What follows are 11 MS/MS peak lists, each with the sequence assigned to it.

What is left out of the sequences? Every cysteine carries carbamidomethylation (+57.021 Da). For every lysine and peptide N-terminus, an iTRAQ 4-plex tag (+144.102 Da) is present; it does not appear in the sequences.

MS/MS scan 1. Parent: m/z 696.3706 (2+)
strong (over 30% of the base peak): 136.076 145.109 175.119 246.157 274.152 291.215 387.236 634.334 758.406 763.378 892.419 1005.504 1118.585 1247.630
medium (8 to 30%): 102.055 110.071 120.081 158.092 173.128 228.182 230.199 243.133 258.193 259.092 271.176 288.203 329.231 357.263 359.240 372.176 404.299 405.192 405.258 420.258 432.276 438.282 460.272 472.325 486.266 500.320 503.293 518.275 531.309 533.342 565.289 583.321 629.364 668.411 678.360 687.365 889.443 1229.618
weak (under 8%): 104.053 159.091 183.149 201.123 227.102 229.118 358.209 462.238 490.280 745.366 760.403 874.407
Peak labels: y1 175.119 | y2 288.203 | y4 503.293 | y5 634.334 | y6 763.378 | y7 892.419 | y8 1005.504 | y9 1118.585 | b1 274.152 | b2 387.236 | b3 500.320 | b4 629.364 | b5 758.406 | b6 889.443 | y1-NH3 158.092 | y2-NH3 271.176 | y3-NH3 358.209 | y4-NH3 486.266 | y6-H2O 745.366 | y7-H2O 874.407 | a1 246.157 | a2 359.240 | a3 472.325 | precursor-H2O 2+ 687.365 | internal-SL-CO 173.128 | internal-SL 201.123 | internal-LE 243.133 | internal-EE 259.092 | internal-LEE 372.176 | imm(E) 102.055 | imm(M) 104.053 | tag ion 145.109
Candidate: ELLEEMQSLR (99%)
Calculated mass: 1390.7248 Da | Bond coverage: 8 of 9 | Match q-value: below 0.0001

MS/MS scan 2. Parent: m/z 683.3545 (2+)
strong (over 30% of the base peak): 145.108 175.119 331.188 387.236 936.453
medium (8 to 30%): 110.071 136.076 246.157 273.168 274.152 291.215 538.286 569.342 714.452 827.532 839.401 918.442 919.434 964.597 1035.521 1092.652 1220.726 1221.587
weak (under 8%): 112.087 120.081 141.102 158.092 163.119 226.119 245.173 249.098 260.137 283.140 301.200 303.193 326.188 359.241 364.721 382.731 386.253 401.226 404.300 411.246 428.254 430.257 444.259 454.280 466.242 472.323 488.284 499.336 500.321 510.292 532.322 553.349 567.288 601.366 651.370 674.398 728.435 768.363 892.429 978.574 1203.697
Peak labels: y1 175.119 | y4 466.242 | y5 567.288 | y8 768.363 | y9 839.401 | y10 936.453 | y11 1035.521 | b1 331.188 | b2 430.257 | y1-NH3 158.092 | y10-H2O 918.442 | y10-NH3 919.434 | a1 303.193 | internal-PAG 226.119 | internal-PAGG 283.140 | imm(R-NH3) 112.087 | imm(F) 120.081 | tag ion 145.108
Candidate: WVPAGGSTGFSR (99%)
Calculated mass: 1364.6959 Da | Bond coverage: 7 of 11 | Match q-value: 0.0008

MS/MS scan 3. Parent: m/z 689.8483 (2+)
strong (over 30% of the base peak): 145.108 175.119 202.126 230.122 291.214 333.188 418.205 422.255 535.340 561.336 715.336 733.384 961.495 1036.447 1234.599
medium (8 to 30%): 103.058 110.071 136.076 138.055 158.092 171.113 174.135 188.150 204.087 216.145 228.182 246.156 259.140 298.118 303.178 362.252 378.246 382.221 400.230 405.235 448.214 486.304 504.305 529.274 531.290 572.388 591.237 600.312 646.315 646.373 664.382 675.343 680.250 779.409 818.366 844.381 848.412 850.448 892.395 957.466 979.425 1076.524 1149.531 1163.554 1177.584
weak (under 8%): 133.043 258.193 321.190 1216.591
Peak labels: y1 175.119 | y5 561.336 | y7 733.384 | y8 848.412 | y9 961.495 | y10 1076.524 | y11 1163.554 | b1 216.145 | b2 303.178 | b3 418.205 | b4 531.290 | b5 646.315 | b7 818.366 | y1-NH3 158.092 | y2-NH3 259.140 | a1 188.150 | tag ion 145.108
Candidate: ASDLDGDLTATR (99%)
Calculated mass: 1377.6858 Da | Bond coverage: 7 of 11 | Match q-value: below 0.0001

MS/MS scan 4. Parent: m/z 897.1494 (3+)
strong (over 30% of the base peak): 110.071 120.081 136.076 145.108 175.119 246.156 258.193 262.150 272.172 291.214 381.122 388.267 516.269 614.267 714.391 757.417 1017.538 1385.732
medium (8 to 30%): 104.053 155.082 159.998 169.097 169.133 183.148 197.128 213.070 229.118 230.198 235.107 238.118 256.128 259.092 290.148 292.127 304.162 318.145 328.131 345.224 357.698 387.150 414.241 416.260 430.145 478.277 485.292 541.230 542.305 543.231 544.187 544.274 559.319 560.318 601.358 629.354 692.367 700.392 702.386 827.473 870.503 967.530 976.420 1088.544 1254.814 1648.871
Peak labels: y1 175.119 | y2 246.156 | y6 692.367 | y9 1017.538 | y13 1385.732 | b2 345.224 | b3 416.260 | b5 560.318 | b7 714.391 | b8 827.473 | b4-H2O 485.292 | b5-H2O 542.305 | b10-H2O 967.530 | a3 388.267 | internal-PAS-H2O 238.118 | internal-PAS 256.128 | internal-AYG 292.127 | internal-PVEFA 544.274 | imm(F) 120.081 | imm(Y) 136.076 | tag ion 145.108
Candidate: VTASGPGLSAYGVPASLPVEFAIDAR (90%)
Calculated mass: 2688.4245 Da | Bond coverage: 10 of 25 | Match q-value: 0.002

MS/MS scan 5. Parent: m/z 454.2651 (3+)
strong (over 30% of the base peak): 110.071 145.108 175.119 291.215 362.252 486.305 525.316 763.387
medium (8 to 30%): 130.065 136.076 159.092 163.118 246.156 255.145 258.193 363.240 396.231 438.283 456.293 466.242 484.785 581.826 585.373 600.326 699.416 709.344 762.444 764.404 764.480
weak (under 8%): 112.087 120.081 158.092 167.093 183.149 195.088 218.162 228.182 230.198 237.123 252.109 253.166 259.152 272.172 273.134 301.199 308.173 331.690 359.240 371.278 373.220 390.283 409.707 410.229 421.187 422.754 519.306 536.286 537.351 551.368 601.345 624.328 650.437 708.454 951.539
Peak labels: y1 291.215 | y2 362.252 | y3 525.316 | y4 2+ 331.690 | b1 258.193 | b2 371.278 | b3 486.305 | b4 585.373 | b5 699.416 | b6-NH3 2+ 410.229 | a1 230.198 | internal-NH 252.109 | imm(H) 110.071 | imm(Y) 136.076 | tag ion 145.108
Candidate: LIDVNHYAK (99%)
Calculated mass: 1359.7754 Da | Bond coverage: 8 of 8 | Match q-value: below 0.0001

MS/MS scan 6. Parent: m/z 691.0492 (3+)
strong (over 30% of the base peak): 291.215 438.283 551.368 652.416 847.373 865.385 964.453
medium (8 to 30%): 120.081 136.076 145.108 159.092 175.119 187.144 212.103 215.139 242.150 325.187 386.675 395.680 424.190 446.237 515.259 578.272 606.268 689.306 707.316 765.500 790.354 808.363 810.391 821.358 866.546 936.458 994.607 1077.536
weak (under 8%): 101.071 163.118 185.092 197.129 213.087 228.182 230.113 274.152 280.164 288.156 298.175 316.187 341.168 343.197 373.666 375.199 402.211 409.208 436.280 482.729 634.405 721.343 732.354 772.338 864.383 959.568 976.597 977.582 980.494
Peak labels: y1 291.215 | y2 438.283 | y3 551.368 | y4 652.416 | y5 765.500 | y6 866.546 | y7 994.607 | b1 274.152 | b2 375.199 | b3 446.237 | b4 606.268 | b5 707.316 | b6 808.363 | b7 865.385 | b8 964.453 | b9 1077.536 | y4-H2O 634.405 | y7-H2O 976.597 | y7-NH3 977.582 | b5-H2O 689.306 | b6-H2O 790.354 | b7-H2O 847.373 | a4 578.272 | a8 936.458 | internal-TL-CO 187.144 | internal-TL-H2O 197.129 | internal-QT-H2O 212.103 | internal-TL 215.139 | internal-QT 230.113 | internal-LQ 242.150 | internal-TLT-H2O 298.175 | internal-TLT 316.187 | internal-LQT-H2O 325.187 | internal-LQT 343.197 | imm(Q) 101.071 | imm(F) 120.081 | tag ion 145.108
Candidate: ETACTTGVLQTLTLFK (99%)
Calculated mass: 2070.1275 Da | Bond coverage: 15 of 15 | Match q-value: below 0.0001

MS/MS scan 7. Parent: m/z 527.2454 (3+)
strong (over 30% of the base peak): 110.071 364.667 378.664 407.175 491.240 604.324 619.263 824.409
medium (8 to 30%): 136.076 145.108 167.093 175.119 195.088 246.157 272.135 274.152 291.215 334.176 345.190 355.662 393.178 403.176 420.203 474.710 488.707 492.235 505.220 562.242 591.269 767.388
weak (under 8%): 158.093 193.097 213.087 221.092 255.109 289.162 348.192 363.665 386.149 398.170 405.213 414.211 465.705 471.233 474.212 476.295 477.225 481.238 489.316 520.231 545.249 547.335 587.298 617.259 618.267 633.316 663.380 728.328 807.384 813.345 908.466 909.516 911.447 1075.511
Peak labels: y1 175.119 | y2 289.162 | y3 420.203 | y4 491.240 | y5 604.324 | y6 767.388 | y7 824.409 | y8 2+ 481.238 | y10 1075.511 | b1 274.152 | b2 345.190 | b3 505.220 | b4 562.242 | b5 619.263 | b6 2+ 378.664 | b7 813.345 | b7 2+ 407.175 | b8 2+ 488.707 | b9 2+ 545.249 | y1-NH3 158.093 | y2-NH3 272.135 | y3-NH3 403.176 | y4-NH3 474.212 | y5-NH3 587.298 | y7-NH3 807.384 | b7-H2O 2+ 398.170 | a1 246.157 | a3 477.225 | a5 591.269 | internal-GH-CO 167.093 | internal-GY-CO 193.097 | internal-GH 195.088 | internal-GY 221.092 | internal-GYL 334.176 | internal-YLA 348.192 | internal-GYLA 405.213 | internal-HGYL 471.233 | imm(H) 110.071 | imm(Y) 136.076 | tag ion 145.108
Candidate: EACGGHGYLAMNR (99%)
Calculated mass: 1578.7153 Da | Bond coverage: 12 of 12 | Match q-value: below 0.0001

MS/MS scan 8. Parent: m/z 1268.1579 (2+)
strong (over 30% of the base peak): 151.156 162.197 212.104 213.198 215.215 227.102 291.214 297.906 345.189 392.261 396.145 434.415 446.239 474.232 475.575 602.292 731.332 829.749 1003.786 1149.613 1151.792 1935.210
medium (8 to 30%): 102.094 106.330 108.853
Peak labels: y1 291.214 | y2 392.261 | b2 345.189 | b3 474.232 | b4 602.292 | b5 731.332 | a3 446.239 | internal-PN 212.104 | internal-EP 227.102
Candidate: AEEQEPELTSTPNFVVEVTK (90%)
Calculated mass: 2534.2995 Da | Bond coverage: 6 of 19 | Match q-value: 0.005

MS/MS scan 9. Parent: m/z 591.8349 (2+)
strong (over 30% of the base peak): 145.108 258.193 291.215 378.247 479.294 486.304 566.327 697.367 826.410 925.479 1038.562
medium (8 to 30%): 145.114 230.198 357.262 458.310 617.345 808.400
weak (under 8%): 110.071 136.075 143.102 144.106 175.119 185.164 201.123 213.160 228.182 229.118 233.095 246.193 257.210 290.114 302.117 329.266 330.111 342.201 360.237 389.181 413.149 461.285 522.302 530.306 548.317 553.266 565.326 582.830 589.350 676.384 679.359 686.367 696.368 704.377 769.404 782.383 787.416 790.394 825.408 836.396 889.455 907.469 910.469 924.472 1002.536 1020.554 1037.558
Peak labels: y1 291.215 | y2 378.247 | y3 479.294 | y4 566.327 | y5 697.367 | y6 826.410 | y7 925.479 | b1 258.193 | b2 357.262 | b3 486.304 | b4 617.345 | b5 704.377 | y2-H2O 360.237 | y3-H2O 461.285 | y4-H2O 548.317 | y5-H2O 679.359 | y6-H2O 808.400 | y7-H2O 907.469 | b5-H2O 686.367 | b6-H2O 787.416 | a1 230.198 | a2 329.266 | a3 458.310 | a4 589.350 | a5 676.384 | precursor-H2O 2+ 582.830 | internal-VE-CO 201.123 | internal-VE 229.118 | tag ion 145.108
Candidate: IVEMSTSK (99%)
Calculated mass: 1181.6569 Da | Bond coverage: 7 of 7 | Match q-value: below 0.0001

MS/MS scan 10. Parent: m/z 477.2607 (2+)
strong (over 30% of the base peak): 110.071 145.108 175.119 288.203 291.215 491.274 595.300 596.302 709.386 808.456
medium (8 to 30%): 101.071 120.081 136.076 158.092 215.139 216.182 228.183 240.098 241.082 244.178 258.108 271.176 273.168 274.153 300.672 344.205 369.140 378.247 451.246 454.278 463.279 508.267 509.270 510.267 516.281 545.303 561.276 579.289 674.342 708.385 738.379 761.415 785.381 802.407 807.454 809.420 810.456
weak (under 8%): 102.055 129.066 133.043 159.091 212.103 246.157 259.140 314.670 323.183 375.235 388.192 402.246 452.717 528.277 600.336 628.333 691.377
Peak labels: y1 175.119 | y3 375.235 | y6 738.379 | b4 579.289 | y1-NH3 158.092 | y2-NH3 259.140 | b4-H2O 561.276 | imm(E) 102.055 | imm(Y) 136.076 | tag ion 145.108
Candidate: AAYEVTR (90%)
Calculated mass: 952.5100 Da | Bond coverage: 3 of 6 | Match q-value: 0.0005

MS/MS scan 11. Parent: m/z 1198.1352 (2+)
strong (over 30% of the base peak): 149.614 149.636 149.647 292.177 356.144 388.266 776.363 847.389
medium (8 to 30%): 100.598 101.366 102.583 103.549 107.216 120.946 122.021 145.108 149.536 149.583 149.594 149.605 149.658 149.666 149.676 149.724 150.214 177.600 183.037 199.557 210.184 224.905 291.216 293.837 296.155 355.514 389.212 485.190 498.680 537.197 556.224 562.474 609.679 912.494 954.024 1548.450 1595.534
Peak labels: y1 291.216 | y2 388.266 | b1 292.177 | b5 776.363 | b6 847.389 | tag ion 145.108
Candidate: FPEEEAPSTVLSQSLFTPK (90%)
Calculated mass: 2394.2562 Da | Bond coverage: 5 of 18 | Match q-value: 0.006

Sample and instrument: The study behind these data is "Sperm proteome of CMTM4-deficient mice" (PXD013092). The origin of the sample is Mus musculus. Experimental condition: material: sperm; itraq mix: Cmtm4 knockout and wild type. Digestion of the proteins employed trypsin. Spectra were acquired on Q Exactive.